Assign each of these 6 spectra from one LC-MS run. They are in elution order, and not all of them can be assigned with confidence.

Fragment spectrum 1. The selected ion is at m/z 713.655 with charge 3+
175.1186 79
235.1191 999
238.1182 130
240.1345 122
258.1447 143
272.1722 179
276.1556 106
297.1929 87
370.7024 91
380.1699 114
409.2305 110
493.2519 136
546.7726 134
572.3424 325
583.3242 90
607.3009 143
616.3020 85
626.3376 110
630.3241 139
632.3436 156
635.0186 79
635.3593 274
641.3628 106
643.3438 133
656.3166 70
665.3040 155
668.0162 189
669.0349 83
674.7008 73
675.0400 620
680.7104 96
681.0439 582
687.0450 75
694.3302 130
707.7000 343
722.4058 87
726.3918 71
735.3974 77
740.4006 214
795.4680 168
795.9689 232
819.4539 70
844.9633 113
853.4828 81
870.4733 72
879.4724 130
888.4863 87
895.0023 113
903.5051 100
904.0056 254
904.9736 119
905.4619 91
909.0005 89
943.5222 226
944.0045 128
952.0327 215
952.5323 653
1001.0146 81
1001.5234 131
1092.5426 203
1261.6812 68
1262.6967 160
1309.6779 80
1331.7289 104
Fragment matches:
175.12 y1 +R
272.17 y2 +P
409.23 y3 +H
643.34 y5 +PH
740.40 y6 +P
370.70 y6²⁺
380.17 b5
493.25 b6 +I
607.30 b7 +N
694.33 b8 +S
1092.54 y10-H3PO4
546.77 y10-H3PO4²⁺
Assignment: GGHGAINSPSAPDAS[Phospho]PPHHPR, probability 0.99
Molecular formula: C87H132N31O31P
Matched intensity: 16%
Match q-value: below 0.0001

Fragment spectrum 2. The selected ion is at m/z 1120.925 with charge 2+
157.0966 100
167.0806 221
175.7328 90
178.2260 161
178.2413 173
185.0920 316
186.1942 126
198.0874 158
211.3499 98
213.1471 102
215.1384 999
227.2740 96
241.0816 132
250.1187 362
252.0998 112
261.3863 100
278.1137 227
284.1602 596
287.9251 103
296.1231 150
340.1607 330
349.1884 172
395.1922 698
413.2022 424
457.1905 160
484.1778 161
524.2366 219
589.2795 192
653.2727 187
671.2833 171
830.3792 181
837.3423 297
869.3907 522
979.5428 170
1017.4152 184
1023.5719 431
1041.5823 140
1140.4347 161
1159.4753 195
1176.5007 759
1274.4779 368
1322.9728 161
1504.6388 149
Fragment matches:
215.14 y2 +PV
1159.48 b11
1274.48 b12 +D
284.16 y3-H3PO4
413.20 y4-H3PO4
671.28 y6-H3PO4
869.39 y8-H3PO4
340.16 b4-H3PO4
830.38 b8-H3PO4
1176.50 b12-H3PO4
457.19 int(PTEE)
Assignment: AAQS[Phospho]PQQHSSGDPTEEES[Phospho]PV, probability 0.75; AAQS[Phospho]PQQHSSGDPT[Phospho]EEESPV, probability 0.10

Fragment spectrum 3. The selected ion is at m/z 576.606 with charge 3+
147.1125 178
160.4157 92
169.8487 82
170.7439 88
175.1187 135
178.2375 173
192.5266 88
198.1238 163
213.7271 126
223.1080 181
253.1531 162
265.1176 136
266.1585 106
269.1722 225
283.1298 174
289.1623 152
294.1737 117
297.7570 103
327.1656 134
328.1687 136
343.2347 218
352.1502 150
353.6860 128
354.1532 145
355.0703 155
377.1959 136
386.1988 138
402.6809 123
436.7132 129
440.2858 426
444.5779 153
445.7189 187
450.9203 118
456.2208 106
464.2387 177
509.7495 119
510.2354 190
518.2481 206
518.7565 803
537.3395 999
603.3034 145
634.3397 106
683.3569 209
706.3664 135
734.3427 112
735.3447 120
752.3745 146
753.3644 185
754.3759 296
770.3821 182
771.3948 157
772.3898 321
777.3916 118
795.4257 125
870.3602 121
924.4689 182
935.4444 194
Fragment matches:
147.11 y1 +K
343.23 y3 +PV
440.29 y4 +P
537.34 y5 +P
269.17 y5²⁺
795.43 y7 +EE
924.47 y8 +E
518.25 y9-H2O²⁺
464.24 b4-H3PO4
289.16 b5-H3PO4²⁺
706.37 b6-H3PO4
353.69 b6-H3PO4²⁺
Assignment: RHTS[Phospho]LEEEEPPPVK, probability 0.65; RHT[Phospho]SLEEEEPPPVK, probability 0.35

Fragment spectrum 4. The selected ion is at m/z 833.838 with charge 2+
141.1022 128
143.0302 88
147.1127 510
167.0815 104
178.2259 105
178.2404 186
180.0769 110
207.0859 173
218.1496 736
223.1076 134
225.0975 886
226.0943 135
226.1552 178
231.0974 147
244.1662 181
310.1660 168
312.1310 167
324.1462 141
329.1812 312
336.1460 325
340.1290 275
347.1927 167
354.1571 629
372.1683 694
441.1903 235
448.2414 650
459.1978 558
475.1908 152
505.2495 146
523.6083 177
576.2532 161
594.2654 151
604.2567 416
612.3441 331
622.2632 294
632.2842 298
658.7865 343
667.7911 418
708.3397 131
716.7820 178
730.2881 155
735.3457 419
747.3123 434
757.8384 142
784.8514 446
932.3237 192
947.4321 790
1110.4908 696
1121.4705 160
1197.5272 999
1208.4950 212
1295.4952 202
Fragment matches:
147.11 y1 +K
218.15 y2 +A
347.19 y3 +E
448.24 y4 +T
932.32 y8
1295.50 y11 +SYL
716.78 y12²⁺ +H
372.17 b3 +FSH
459.20 b4 +S
622.26 b5 +Y
735.35 b6 +L
329.18 y3-H2O
632.28 y6-H3PO4
747.31 y7-H3PO4
947.43 y9-H3PO4
1110.49 y10-H3PO4
1197.53 y11-H3PO4
667.79 y12-H3PO4²⁺
354.16 b3-H2O
441.19 b4-H2O
604.26 b5-H2O
594.27 a5
784.85 precursor-H3PO4²⁺
207.09 int(SH-H2O)
225.10 int(SH)
231.10 int(TE)
312.13 int(SHS)
475.19 int(SHSY)
Assignment: FSHSYLSDS[Phospho]DTEAK, probability 0.85; FSHSYLS[Phospho]DSDTEAK, probability 0.10
Molecular formula: C68H100N17O30P
Matched intensity: 74%

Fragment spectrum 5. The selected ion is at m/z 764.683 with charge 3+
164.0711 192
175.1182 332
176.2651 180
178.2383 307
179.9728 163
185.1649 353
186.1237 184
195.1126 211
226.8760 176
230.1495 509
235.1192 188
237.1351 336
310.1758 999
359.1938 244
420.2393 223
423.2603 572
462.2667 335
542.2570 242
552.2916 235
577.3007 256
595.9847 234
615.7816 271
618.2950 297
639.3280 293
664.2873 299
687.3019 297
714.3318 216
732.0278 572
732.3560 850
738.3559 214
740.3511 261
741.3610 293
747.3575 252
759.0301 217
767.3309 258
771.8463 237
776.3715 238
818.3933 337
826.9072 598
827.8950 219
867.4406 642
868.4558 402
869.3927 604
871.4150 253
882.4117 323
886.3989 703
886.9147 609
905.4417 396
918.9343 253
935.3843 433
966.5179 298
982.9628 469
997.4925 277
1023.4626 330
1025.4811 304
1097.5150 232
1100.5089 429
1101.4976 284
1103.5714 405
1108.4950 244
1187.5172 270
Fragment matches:
310.18 y2 +YK
423.26 y3 +I
639.33 y5 +TD
867.44 y7 +DL
966.52 y8 +V
1103.57 y9 +H
552.29 y9²⁺
826.91 y13²⁺
230.15 b2 +TK
359.19 b3 +E
935.38 b15²⁺
818.39 y13-NH3²⁺
982.96 y16-H3PO4²⁺
542.26 b5-H3PO4
776.37 b7-H3PO4
886.40 b15-H3PO4²⁺
732.03 precursor-H3PO4³⁺
687.30 int(PHWEH)
732.36 precursor-H3PO4³⁺ M+1
Assignment: TKENS[Phospho]PHWEHVDLTDIYK, probability 0.99
Molecular formula: C99H147N26O35P
Matched intensity: 43%
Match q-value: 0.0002

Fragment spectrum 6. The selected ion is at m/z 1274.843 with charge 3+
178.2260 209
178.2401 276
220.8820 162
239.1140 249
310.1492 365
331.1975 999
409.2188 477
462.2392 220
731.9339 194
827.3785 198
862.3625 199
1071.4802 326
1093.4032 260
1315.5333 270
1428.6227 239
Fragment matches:
331.20 y3 +PSK
462.24 y4 +M
1071.48 y9
1315.53 y11 +DE
1428.62 y12 +I
239.11 b2 +TH
310.15 b3 +A
409.22 b4 +V
Assignment: THAVSVS[Phospho]DEIS[Phospho]GDETDDYAEIIDEEDTYTMPSK, probability 0.20; THAVS[Phospho]VSDEIS[Phospho]GDETDDYAEIIDEEDTYTMPSK, probability 0.10; THAVS[Phospho]VS[Phospho]DEISGDETDDYAEIIDEEDTYTMPSK, probability 0.10; THAVSVS[Phospho]DEISGDET[Phospho]DDYAEIIDEEDTYTMPSK, probability 0.10

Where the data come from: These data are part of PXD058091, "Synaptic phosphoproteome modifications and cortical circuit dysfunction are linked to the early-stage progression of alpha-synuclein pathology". The sample derives from Mus musculus. Recorded for this sample: strain: C57; material: sensorimotor cortex homogenate; treatment: alpha-synuclein preformed fibrils; time: 3 months post-injection; extract: phosphopeptide enrichment (PolyMAC). Proteins were subjected to digestion with trypsin. Instrument: Orbitrap Fusion Lumos; fragmentation: HCD.